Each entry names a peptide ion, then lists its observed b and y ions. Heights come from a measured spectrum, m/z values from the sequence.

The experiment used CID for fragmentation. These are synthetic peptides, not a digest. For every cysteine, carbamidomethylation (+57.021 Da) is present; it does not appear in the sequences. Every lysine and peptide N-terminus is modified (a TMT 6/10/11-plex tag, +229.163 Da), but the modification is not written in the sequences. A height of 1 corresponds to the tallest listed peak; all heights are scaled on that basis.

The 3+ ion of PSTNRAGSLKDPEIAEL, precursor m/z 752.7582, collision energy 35
mz=998.565 int=0.020 = b15^2+
mz=963.046 int=0.010 = b14^2+
mz=906.504 int=0.020 = b13^2+
mz=793.457 int=1.000 = b11^2+
mz=785.447 int=0.030 = b5
mz=736.414 int=0.020 = y12^2+
mz=735.943 int=0.020 = b10^2+
mz=672.385 int=0.050 = y10^2+
mz=671.361 int=0.190 = y6

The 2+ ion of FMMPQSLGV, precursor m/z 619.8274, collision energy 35
mz=951.463 int=0.500 = b6
mz=864.431 int=0.500 = b5
mz=731.376 int=0.125 = y7
mz=639.320 int=1.000 = b3
mz=600.335 int=0.875 = y6
mz=508.279 int=0.125 = b2
mz=503.282 int=0.125 = y5
mz=375.224 int=0.250 = y4
mz=288.192 int=0.125 = y3

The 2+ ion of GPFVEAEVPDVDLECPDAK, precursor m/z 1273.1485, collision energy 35
mz=1915.916 int=0.040 = y15
mz=1886.904 int=0.070 = b15
mz=1786.873 int=0.100 = y14
mz=1726.874 int=0.110 = b14
mz=1715.836 int=0.040 = y13
mz=1597.831 int=0.040 = b13
mz=1586.793 int=0.170 = y12
mz=1487.725 int=0.940 = y11
mz=1484.747 int=0.240 = b12
mz=1390.672 int=0.030 = y10
mz=1369.720 int=0.070 = b11
mz=1275.645 int=0.040 = y9
mz=1176.577 int=0.140 = y8
mz=1155.625 int=0.030 = b9
mz=1061.550 int=0.390 = y7
mz=1058.572 int=1.000 = b8
mz=959.504 int=0.900 = b7
mz=958.461 int=0.100 = y15^2+
mz=948.466 int=0.060 = y6
mz=830.461 int=0.160 = b6
mz=819.423 int=0.190 = y5
mz=759.424 int=0.250 = b5
mz=659.393 int=0.190 = y4
mz=630.381 int=0.130 = b4
mz=562.340 int=0.010 = y3
mz=531.313 int=0.060 = b3
mz=447.313 int=0.300 = y2
mz=376.276 int=0.040 = y1

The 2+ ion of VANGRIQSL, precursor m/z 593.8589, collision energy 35
mz=968.584 int=0.031 = b7
mz=858.479 int=1.000 = y8
mz=840.525 int=0.072 = b6
mz=787.442 int=0.289 = y7
mz=727.441 int=0.062 = b5
mz=673.399 int=0.124 = y6
mz=616.378 int=0.041 = y5
mz=571.340 int=0.371 = b4
mz=528.312 int=0.577 = b8^2+
mz=514.319 int=0.567 = b3
mz=484.796 int=0.546 = b7^2+
mz=460.277 int=0.031 = y4
mz=429.743 int=0.031 = y8^2+
mz=420.766 int=0.144 = b6^2+
mz=400.276 int=0.608 = b2
mz=364.224 int=0.516 = b5^2+
mz=347.193 int=0.082 = y3
mz=329.239 int=0.557 = b1
mz=219.134 int=0.062 = y2

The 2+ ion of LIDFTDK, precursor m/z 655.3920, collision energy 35
mz=967.530 int=0.170 = y6
mz=934.508 int=0.300 = b6
mz=854.446 int=0.310 = y5
mz=819.481 int=0.030 = b5
mz=739.419 int=0.870 = y4
mz=718.434 int=0.060 = b4
mz=592.350 int=0.080 = y3
mz=571.365 int=1.000 = b3
mz=491.303 int=0.050 = y2
mz=484.269 int=0.020 = y6^2+
mz=456.338 int=0.210 = b2
mz=427.727 int=0.020 = y5^2+
mz=376.276 int=0.470 = y1
mz=343.254 int=0.220 = b1

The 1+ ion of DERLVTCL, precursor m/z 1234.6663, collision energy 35
mz=1103.572 int=0.040 = b7
mz=890.476 int=1.000 = y7
mz=761.434 int=0.090 = y6
mz=630.341 int=0.010 = b3

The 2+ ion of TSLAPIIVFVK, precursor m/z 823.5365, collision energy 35
mz=1315.855 int=0.098 = y10
mz=1270.797 int=0.279 = b10
mz=1228.823 int=0.049 = y9
mz=1171.729 int=0.131 = b9
mz=1115.739 int=0.279 = y8
mz=1044.702 int=1.000 = y7
mz=1024.660 int=0.164 = b8
mz=947.649 int=0.082 = y6
mz=925.592 int=0.164 = b7
mz=834.565 int=0.262 = y5
mz=812.508 int=0.262 = b6
mz=721.481 int=0.197 = y4
mz=699.424 int=0.082 = b5
mz=658.431 int=0.082 = y10^2+
mz=622.413 int=0.262 = y3
mz=614.915 int=0.033 = y9^2+
mz=602.371 int=0.820 = b4
mz=558.373 int=0.049 = y8^2+
mz=531.334 int=0.344 = b3
mz=522.855 int=0.033 = y7^2+
mz=475.344 int=0.148 = y2
mz=474.328 int=0.033 = y6^2+
mz=418.250 int=0.148 = b2
mz=417.786 int=0.016 = y5^2+
mz=376.276 int=0.738 = y1
mz=331.218 int=0.082 = b1

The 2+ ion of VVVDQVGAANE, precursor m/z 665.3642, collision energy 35
mz=1182.668 int=0.014 = b10
mz=1068.625 int=0.689 = b9
mz=1001.490 int=0.027 = y10
mz=997.588 int=0.662 = b8
mz=926.551 int=0.189 = b7
mz=902.421 int=0.041 = y9
mz=869.529 int=1.000 = b6
mz=803.353 int=0.095 = y8
mz=770.461 int=0.324 = b5
mz=688.326 int=0.027 = y7
mz=642.402 int=0.122 = b4
mz=560.267 int=0.189 = y6
mz=527.375 int=0.351 = b3
mz=461.199 int=0.324 = y5
mz=428.307 int=0.068 = b2
mz=404.178 int=0.081 = y4
mz=333.140 int=0.176 = y3
mz=329.239 int=0.054 = b1
mz=262.103 int=0.216 = y2